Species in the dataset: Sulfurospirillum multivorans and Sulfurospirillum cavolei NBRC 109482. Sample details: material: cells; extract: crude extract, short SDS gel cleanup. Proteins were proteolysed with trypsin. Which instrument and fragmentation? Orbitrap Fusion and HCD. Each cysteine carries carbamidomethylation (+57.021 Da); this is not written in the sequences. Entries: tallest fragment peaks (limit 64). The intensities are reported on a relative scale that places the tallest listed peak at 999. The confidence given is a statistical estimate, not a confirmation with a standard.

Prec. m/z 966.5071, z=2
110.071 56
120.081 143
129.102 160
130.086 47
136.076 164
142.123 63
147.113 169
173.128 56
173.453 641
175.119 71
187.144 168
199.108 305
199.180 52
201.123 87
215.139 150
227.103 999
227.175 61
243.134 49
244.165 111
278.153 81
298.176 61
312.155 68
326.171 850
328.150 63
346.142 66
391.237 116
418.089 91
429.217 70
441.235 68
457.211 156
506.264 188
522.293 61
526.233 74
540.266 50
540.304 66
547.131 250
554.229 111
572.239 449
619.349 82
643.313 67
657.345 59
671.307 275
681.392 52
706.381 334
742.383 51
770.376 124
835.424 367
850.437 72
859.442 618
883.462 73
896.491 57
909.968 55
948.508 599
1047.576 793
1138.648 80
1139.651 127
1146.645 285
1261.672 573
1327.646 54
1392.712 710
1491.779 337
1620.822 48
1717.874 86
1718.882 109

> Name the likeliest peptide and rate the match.
LTPEVMDVVLESIDLMK
Confidence: 99%

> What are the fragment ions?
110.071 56 ?
120.081 143 ?
129.102 160 y1-H2O
130.086 47 y1-NH3
136.076 164 ?
142.123 63 ?
147.113 169 y1
173.128 56 int SI-CO
173.453 641 ?
175.119 71 ?
187.144 168 a2
199.108 305 int TP
199.180 52 ?
201.123 87 int SI
215.139 150 b2
227.103 999 int PE
227.175 61 ?
243.134 49 int LE
244.165 111 ?
278.153 81 y2
298.176 61 ?
312.155 68 ?
326.171 850 int PEV
328.150 63 int TPE
346.142 66 int VMD
391.237 116 y3
418.089 91 ?
429.217 70 ?
441.235 68 b4
457.211 156 int PEVM
506.264 188 y4
522.293 61 b5-H2O
526.233 74 ?
540.266 50 ?
540.304 66 b5
547.131 250 ?
554.229 111 ?
572.239 449 int PEVMD
619.349 82 y5
643.313 67 ?
657.345 59 ?
671.307 275 int PEVMDV
681.392 52 ?
706.381 334 y6
742.383 51 ?
770.376 124 ?
835.424 367 y7
850.437 72 y15-H2O(2+)
859.442 618 y15(2+)
883.462 73 ?
896.491 57 ?
909.968 55 y16(2+)
948.508 599 y8
1047.576 793 y9
1138.648 80 ?
1139.651 127 ?
1146.645 285 y10
1261.672 573 y11
1327.646 54 ?
1392.712 710 y12
1491.779 337 y13
1620.822 48 y14
1717.874 86 y15
1718.882 109 y15 13C

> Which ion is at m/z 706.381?
m/z 706.381 = y6; the last 6 residues (SIDLMK), charge 1+.

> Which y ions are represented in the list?
y1, y2, y3, y4, y5, y6, y7, y8, y9, y10, y11, y12, y13, y14, y15 and y16.

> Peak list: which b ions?
b2, b4 and b5.